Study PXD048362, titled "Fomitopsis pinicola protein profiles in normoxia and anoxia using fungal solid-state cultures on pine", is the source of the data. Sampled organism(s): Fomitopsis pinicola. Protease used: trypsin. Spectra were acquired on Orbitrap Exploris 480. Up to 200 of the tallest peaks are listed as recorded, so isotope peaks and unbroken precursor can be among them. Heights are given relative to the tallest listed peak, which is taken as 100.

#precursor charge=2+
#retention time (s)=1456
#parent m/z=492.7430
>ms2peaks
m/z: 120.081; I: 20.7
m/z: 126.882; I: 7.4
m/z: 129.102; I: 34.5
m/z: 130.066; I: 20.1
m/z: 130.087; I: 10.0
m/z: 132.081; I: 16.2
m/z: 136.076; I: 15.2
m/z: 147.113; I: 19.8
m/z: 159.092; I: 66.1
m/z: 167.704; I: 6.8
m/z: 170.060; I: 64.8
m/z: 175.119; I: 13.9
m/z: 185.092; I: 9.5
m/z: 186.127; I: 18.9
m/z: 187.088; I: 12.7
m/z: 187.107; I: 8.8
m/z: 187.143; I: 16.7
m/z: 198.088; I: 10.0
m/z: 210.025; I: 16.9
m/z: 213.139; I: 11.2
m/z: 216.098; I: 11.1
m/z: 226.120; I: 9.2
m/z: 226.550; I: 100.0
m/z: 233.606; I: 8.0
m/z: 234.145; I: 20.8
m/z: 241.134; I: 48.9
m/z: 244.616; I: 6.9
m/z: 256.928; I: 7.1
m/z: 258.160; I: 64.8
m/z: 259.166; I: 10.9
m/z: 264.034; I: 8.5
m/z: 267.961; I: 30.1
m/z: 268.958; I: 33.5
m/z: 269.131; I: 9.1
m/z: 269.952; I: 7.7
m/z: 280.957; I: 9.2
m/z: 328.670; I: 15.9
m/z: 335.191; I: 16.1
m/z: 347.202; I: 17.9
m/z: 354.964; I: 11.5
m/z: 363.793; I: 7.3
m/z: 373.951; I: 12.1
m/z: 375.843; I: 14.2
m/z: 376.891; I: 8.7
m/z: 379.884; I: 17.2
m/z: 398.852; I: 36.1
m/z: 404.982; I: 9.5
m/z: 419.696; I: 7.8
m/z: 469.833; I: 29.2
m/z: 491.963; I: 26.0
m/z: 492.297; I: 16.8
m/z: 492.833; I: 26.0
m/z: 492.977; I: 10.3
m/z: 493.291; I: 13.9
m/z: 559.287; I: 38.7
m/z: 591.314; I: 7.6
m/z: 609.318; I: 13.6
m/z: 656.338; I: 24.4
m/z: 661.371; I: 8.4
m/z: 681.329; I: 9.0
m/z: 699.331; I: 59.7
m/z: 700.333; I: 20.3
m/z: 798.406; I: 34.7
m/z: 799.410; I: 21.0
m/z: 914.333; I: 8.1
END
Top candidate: WVSYNTSK
Conf.: 99%
Chemical formula: C45H65N11O14
Explained intensity: 29%
Peak annotations: {"129.102": "y1-H2O", "130.087": "y1-NH3", "136.076": "imm. Y", "147.113": "y1", "159.092": "imm. W", "234.145": "y2", "258.160": "a2", "335.191": "y3", "699.331": "y6", "700.333": "y6 iso1", "798.406": "y7", "799.410": "y7 iso1"}